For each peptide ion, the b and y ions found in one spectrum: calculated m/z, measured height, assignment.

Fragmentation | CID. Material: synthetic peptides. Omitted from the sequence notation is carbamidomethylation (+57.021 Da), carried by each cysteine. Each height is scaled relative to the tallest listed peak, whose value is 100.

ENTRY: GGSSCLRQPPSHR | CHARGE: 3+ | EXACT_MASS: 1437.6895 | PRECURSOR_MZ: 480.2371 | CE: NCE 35
{175.1190, 7} (y1)
{200.1086, 1} (y3++)
{202.0822, 5} (b3)
{248.6350, 2} (y4++)
{289.1143, 1} (b4)
{297.1613, 63} (y5++)
{312.1779, 4} (y2)
{359.6687, 6} (b7++)
{361.1906, 1} (y6++)
{399.2099, 7} (y3)
{423.6980, 30} (b8++)
{439.2412, 33} (y7++)
{449.1449, 5} (b5)
{472.2244, 26} (b9++)
{496.2627, 91} (y4)
{520.7507, 2} (b10++)
{562.2290, 8} (b6)
{564.2667, 2} (b11++)
{575.7985, 41} (y9++)
{593.3154, 75} (y5)
{619.3146, 72} (y10++)
{632.7962, 13} (b12++)
{662.8306, 100} (y11++)
{691.3413, 1} (y12++)
{718.3301, 7} (b7)
{721.3740, 11} (y6)
{846.3887, 19} (b8)
$$$$

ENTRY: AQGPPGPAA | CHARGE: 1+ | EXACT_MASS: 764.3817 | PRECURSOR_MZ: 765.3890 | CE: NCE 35
{257.1244, 1} (b3)
{258.1448, 3} (y3)
{315.1663, 1} (y4)
{354.1772, 1} (b4)
{412.2191, 13} (y5)
{451.2299, 1} (b5)
{508.2514, 13} (b6)
{509.2718, 67} (y6)
{566.2933, 100} (y7)
{605.3042, 1} (b7)
{676.3413, 22} (b8)
{694.3519, 1} (y8)
$$$$

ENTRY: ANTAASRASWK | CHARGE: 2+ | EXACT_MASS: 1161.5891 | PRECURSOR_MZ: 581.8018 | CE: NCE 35
{186.0873, 9} (b2)
{287.1350, 17} (b3)
{324.1848, 1} (y5++)
{333.1921, 20} (y2)
{336.6748, 1} (b7++)
{358.1721, 5} (b4)
{372.1934, 1} (b8++)
{403.2194, 6} (y7++)
{415.7094, 1} (b9++)
{420.2242, 15} (y3)
{429.2092, 6} (b5)
{438.7379, 22} (y8++)
{489.2618, 100} (y9++)
{491.2613, 18} (y4)
{508.7491, 3} (b10++)
{516.2413, 3} (b6)
{546.2833, 39} (y10++)
{647.3624, 10} (y5)
{672.3423, 17} (b7)
{734.3944, 50} (y6)
{743.3795, 19} (b8)
{805.4315, 82} (y7)
{830.4115, 56} (b9)
{876.4686, 54} (y8)
{977.5163, 27} (y9)
{1016.4908, 71} (b10)
{1091.5592, 1} (y10)
$$$$

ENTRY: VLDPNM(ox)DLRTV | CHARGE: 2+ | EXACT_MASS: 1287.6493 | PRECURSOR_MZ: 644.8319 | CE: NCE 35
{213.1598, 9} (b2)
{219.1339, 2} (y2)
{302.1767, 1} (y5++)
{328.1867, 16} (b3)
{375.2350, 13} (y3)
{425.2395, 1} (b4)
{432.7158, 4} (y7++)
{481.2422, 96} (y8++)
{488.3191, 14} (y4)
{535.7686, 8} (b9++)
{538.7557, 100} (y9++)
{586.2924, 14} (b10++)
{595.2977, 11} (y10++)
{603.3461, 5} (y5)
{686.3178, 2} (b6)
{750.3815, 3} (y6)
{801.3447, 8} (b7)
{864.4244, 3} (y7)
{914.4288, 7} (b8)
{961.4772, 43} (y8)
{1070.5299, 4} (b9)
{1076.5040, 40} (y9)
{1189.5881, 1} (y10)
$$$$

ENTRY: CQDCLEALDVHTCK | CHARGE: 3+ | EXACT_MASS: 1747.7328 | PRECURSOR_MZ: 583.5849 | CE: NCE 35
{204.5992, 1} (y3++)
{273.1287, 14} (y4++)
{289.0965, 16} (b2)
{307.1435, 10} (y2)
{322.6629, 25} (y5++)
{380.1763, 15} (y6++)
{404.1234, 20} (b3)
{408.1911, 25} (y3)
{436.7184, 18} (y7++)
{472.2369, 44} (y8++)
{536.7582, 27} (y9++)
{545.2501, 44} (y4)
{564.1541, 33} (b4)
{593.3002, 18} (y10++)
{644.3185, 22} (y5)
{671.2817, 16} (b11++)
{673.3156, 24} (y11++)
{677.2382, 23} (b5)
{721.8056, 13} (b12++)
{730.8290, 100} (y12++)
{759.3454, 55} (y6)
{794.8583, 7} (y13++)
{801.8209, 14} (b13++)
{806.2808, 23} (b6)
{872.4294, 19} (y7)
{877.3179, 31} (b7)
{943.4666, 15} (y8)
{990.4019, 3} (b8)
{1072.5092, 4} (y9)
{1105.4288, 10} (b9)
{1185.5933, 1} (y10)
{1204.4973, 2} (b10)
{1460.6509, 1} (y12)
$$$$

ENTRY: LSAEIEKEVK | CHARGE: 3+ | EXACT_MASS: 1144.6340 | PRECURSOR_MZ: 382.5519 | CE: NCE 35
{123.5942, 1} (y2++)
{147.1128, 2} (y1)
{201.1234, 20} (b2)
{246.1812, 26} (y2)
{252.1630, 1} (y4++)
{272.1605, 1} (b3)
{375.2238, 1} (y3)
{386.2160, 1} (b7++)
{401.2031, 2} (b4)
{437.7477, 6} (y7++)
{473.2662, 100} (y8++)
{500.2715, 1} (b9++)
{503.3188, 3} (y4)
{514.2871, 1} (b5)
{632.3614, 2} (y5)
{643.3297, 1} (b6)
{745.4454, 2} (y6)
{771.4247, 1} (b7)
{874.4880, 1} (y7)
{900.4673, 1} (b8)
{999.5357, 1} (b9)
$$$$

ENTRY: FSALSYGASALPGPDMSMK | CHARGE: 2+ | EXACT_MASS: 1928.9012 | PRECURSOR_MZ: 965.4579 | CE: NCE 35
{278.1533, 1} (y2)
{306.1448, 1} (b3)
{365.1853, 2} (y3)
{419.2289, 1} (b4)
{488.2355, 1} (y9++)
{496.2258, 2} (y4)
{506.2609, 1} (b5)
{567.2701, 1} (y11++)
{602.7887, 1} (y12++)
{611.2527, 1} (y5)
{631.2994, 1} (y13++)
{669.3243, 1} (b6)
{708.3055, 4} (y6)
{712.8311, 2} (y14++)
{726.3457, 3} (b7)
{756.3471, 2} (y15++)
{765.3270, 6} (y7)
{797.3828, 3} (b8)
{812.8891, 2} (y16++)
{848.4077, 4} (y17++)
{862.3798, 100} (y8)
{884.4149, 5} (b9)
{891.9237, 4} (y18++)
{975.4638, 17} (y9)
{1046.5009, 9} (y10)
{1068.5360, 18} (b11)
{1133.5330, 10} (y11)
{1165.5887, 1} (b12)
{1204.5701, 6} (y12)
{1222.6102, 2} (b13)
{1261.5916, 9} (y13)
{1319.6631, 1} (b14)
{1424.6549, 5} (y14)
{1434.6899, 1} (b15)
{1511.6869, 3} (y15)
{1565.7305, 2} (b16)
{1624.7710, 1} (y16)
{1652.7625, 1} (b17)
{1695.8081, 1} (y17)
{1782.8401, 2} (y18)
{1783.8030, 1} (b18)
$$$$

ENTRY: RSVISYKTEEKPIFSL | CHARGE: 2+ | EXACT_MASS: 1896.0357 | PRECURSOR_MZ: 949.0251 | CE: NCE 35
{343.2088, 1} (b3)
{366.2024, 3} (y3)
{456.2929, 7} (b4)
{468.2691, 1} (b8++)
{479.2864, 1} (y4)
{481.7633, 1} (y8++)
{532.2871, 1} (y9++)
{532.7904, 1} (b9++)
{543.3250, 5} (b5)
{576.3392, 26} (y5)
{596.3346, 1} (y10++)
{597.3117, 2} (b10++)
{661.3591, 18} (b11++)
{704.4341, 15} (y6)
{706.3882, 12} (b6)
{709.8856, 8} (b12++)
{721.3823, 1} (y12++)
{766.4276, 57} (b13++)
{777.9243, 1} (y13++)
{827.4586, 3} (y14++)
{833.4767, 13} (y7)
{834.4832, 26} (b7)
{839.9618, 100} (b14++)
{870.9745, 1} (y15++)
{883.4778, 59} (b15++)
{935.5309, 4} (b8)
{962.5193, 2} (y8)
{1063.5670, 9} (y9)
{1064.5735, 27} (b9)
{1191.6620, 5} (y10)
{1193.6161, 24} (b10)
{1321.7111, 96} (b11)
{1354.7253, 2} (y11)
{1418.7638, 1} (b12)
{1441.7573, 3} (y12)
{1531.8479, 2} (b13)
{1554.8414, 1} (y13)
{1653.9098, 1} (y14)
{1740.9418, 1} (y15)
$$$$

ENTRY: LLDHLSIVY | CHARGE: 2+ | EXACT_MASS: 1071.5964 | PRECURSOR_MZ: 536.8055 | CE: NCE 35
{182.0812, 36} (y1)
{227.1754, 1} (b2)
{240.1343, 1} (b4++)
{281.1496, 27} (y2)
{296.6763, 1} (b5++)
{340.1923, 1} (b6++)
{342.2024, 1} (b3)
{366.2080, 1} (y6++)
{394.2336, 2} (y3)
{396.7343, 1} (b7++)
{423.7214, 4} (y7++)
{446.2686, 27} (b8++)
{479.2613, 2} (b4)
{480.2635, 1} (y8++)
{481.2657, 2} (y4)
{592.3453, 4} (b5)
{594.3497, 1} (y5)
{679.3774, 6} (b6)
{731.4086, 1} (y6)
{792.4614, 48} (b7)
{846.4356, 4} (y7)
{891.5298, 100} (b8)
{959.5197, 1} (y8)
$$$$

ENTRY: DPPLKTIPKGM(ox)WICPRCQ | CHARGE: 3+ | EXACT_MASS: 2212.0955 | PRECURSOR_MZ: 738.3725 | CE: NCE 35
{213.0870, 1} (b2)
{276.1630, 2} (b5++)
{307.1071, 2} (y2)
{310.1397, 4} (b3)
{360.6494, 1} (y5++)
{383.2289, 2} (b7++)
{417.1915, 2} (y6++)
{423.2238, 4} (b4)
{463.2082, 2} (y3)
{495.8028, 1} (b9++)
{510.2311, 2} (y7++)
{524.3135, 6} (b10++)
{551.3188, 5} (b5)
{560.2609, 27} (y4)
{583.7488, 8} (y8++)
{597.8312, 12} (b11++)
{612.2596, 9} (y9++)
{652.3665, 9} (b6)
{676.3070, 15} (y10++)
{720.2916, 100} (y5)
{724.8334, 32} (y11++)
{747.4129, 10} (b13++)
{765.4505, 9} (b7)
{781.3754, 10} (y12++)
{827.4282, 6} (b14++)
{831.8993, 60} (y13++)
{833.3757, 28} (y6)
{862.5033, 4} (b8)
{895.9468, 39} (y14++)
{952.4888, 60} (y15++)
{954.0051, 14} (b16++)
{990.5983, 6} (b9)
{1001.0152, 41} (y16++)
{1019.4550, 16} (y7)
{1034.0205, 43} (b17++)
{1047.6198, 2} (b10)
{1049.5416, 3} (y17++)
{1166.4904, 1} (y8)
{1223.5118, 5} (y9)
{1380.7344, 1} (b12)
{1448.6595, 2} (y11)
{1561.7437, 1} (y12)
$$$$

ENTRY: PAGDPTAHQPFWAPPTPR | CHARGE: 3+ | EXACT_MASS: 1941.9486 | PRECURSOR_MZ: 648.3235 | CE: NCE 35
{226.1186, 1} (b3)
{235.6397, 1} (y4++)
{272.1717, 3} (y2)
{284.1661, 16} (y5++)
{319.6847, 1} (y6++)
{341.1456, 30} (b4)
{373.2194, 2} (y3)
{374.1747, 3} (b8++)
{438.1983, 32} (b5)
{438.2039, 32} (b9++)
{470.2722, 9} (y4)
{486.7303, 6} (b10++)
{534.7849, 36} (y9++)
{539.2460, 2} (b6)
{560.2645, 42} (b11++)
{567.3250, 100} (y5)
{598.8142, 2} (y10++)
{610.2831, 5} (b7)
{638.3621, 33} (y6)
{653.3042, 2} (b12++)
{667.3436, 6} (y11++)
{688.8228, 97} (b13++)
{702.8622, 1} (y12++)
{737.3491, 2} (b14++)
{747.3420, 12} (b8)
{785.8755, 7} (b15++)
{801.9124, 96} (y14++)
{824.4413, 30} (y7)
{836.3994, 3} (b16++)
{859.4259, 6} (y15++)
{875.4006, 26} (b9)
{887.9366, 47} (y16++)
{923.4552, 17} (y17++)
{971.5098, 3} (y8)
{972.4534, 2} (b10)
{1068.5625, 25} (y9)
{1119.5217, 3} (b11)
{1196.6211, 1} (y10)
{1305.6011, 1} (b12)
{1333.6801, 1} (y11)
{1376.6382, 7} (b13)
$$$$

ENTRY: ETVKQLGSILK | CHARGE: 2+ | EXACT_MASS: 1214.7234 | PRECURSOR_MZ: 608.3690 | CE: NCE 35
{231.0975, 1} (b2)
{260.1969, 40} (y2)
{330.1660, 4} (b3)
{373.2809, 13} (y3)
{422.2322, 7} (b8++)
{443.7896, 40} (y8++)
{458.2609, 6} (b4)
{460.3130, 23} (y4)
{493.3239, 39} (y9++)
{517.3344, 65} (y5)
{543.8477, 63} (y10++)
{586.3195, 30} (b5)
{630.4185, 60} (y6)
{699.4036, 12} (b6)
{756.4250, 4} (b7)
{758.4771, 78} (y7)
{843.4570, 4} (b8)
{886.5720, 52} (y8)
{956.5411, 100} (b9)
{985.6404, 14} (y9)
{1069.6252, 32} (b10)
{1086.6881, 5} (y10)
$$$$

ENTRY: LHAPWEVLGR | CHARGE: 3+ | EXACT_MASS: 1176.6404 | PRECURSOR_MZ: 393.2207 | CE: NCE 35
{173.1159, 3} (y3++)
{175.1190, 1} (y1)
{210.1237, 1} (b4++)
{222.6501, 22} (y4++)
{232.1404, 58} (y2)
{251.1503, 1} (b2)
{287.1714, 4} (y5++)
{303.1634, 22} (b5++)
{322.1874, 1} (b3)
{345.2245, 54} (y3)
{367.6847, 87} (b6++)
{417.2189, 96} (b7++)
{419.2401, 1} (b4)
{428.7374, 1} (y7++)
{444.2929, 54} (y4)
{473.7609, 100} (b8++)
{502.2716, 1} (b9++)
{532.7855, 2} (y9++)
{573.3355, 5} (y5)
{605.3195, 11} (b5)
{734.3621, 21} (b6)
{833.4304, 10} (b7)
$$$$